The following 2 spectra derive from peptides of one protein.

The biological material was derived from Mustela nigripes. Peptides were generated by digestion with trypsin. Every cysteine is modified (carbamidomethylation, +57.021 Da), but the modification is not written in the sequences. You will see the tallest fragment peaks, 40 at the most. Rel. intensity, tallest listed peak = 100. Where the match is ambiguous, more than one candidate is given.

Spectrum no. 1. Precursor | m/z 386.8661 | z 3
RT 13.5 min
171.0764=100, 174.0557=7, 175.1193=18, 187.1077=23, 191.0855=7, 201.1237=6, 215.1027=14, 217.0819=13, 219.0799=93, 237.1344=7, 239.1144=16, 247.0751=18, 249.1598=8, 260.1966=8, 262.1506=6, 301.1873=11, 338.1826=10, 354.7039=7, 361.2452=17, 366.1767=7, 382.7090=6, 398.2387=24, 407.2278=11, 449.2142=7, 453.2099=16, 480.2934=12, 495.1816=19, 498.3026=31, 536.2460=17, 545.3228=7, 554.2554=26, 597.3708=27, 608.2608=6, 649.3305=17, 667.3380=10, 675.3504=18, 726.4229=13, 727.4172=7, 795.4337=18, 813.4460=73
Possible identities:
- VDMSEVHTIK (99%)
Matched peaks: 260.1966 y2, 361.2452 y3, 498.3026 y4, 597.3708 y5, 813.4460 y7, 407.2278 y7++, 215.1027 b2, 480.2934 y4-H2O, 354.7039 y6-H2O++, 795.4337 y7-H2O, 187.1077 a2, 338.1826 int. VHT, 366.1767 int. EVH, 453.2099 int. SEVH

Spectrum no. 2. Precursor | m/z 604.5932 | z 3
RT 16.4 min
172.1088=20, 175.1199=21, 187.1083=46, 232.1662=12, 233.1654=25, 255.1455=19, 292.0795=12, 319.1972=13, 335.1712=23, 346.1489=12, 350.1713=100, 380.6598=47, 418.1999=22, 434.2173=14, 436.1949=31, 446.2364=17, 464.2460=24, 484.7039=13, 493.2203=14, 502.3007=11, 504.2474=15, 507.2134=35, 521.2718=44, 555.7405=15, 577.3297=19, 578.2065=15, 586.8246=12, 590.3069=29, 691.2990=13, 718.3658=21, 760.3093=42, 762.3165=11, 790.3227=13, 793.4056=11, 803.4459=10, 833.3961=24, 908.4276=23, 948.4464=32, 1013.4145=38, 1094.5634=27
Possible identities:
- MCSQALCQDQGVCVR (99%)
Matched peaks: 175.1199 y1, 434.2173 y3, 590.3069 y5, 718.3658 y6, 833.3961 y7, 292.0795 b2, 578.2065 b5, 691.2990 b6
Probable second peptide in the scan: DRDM(ox)QQLDSELTSTR (3+, m/z 604.28): 464.2460 y4, 577.3297 y5, 793.4056 y7, 908.4276 y8

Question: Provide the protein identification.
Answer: Hyaluronidase (SPAM1, A0A8U0NMP2, Mustela putorius).

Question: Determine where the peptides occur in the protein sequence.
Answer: MCSQALCQDQGVCVR (401-415), VDMSEVHTIK (473-482).

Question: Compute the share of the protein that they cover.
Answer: 25 of its 527 residues (5%).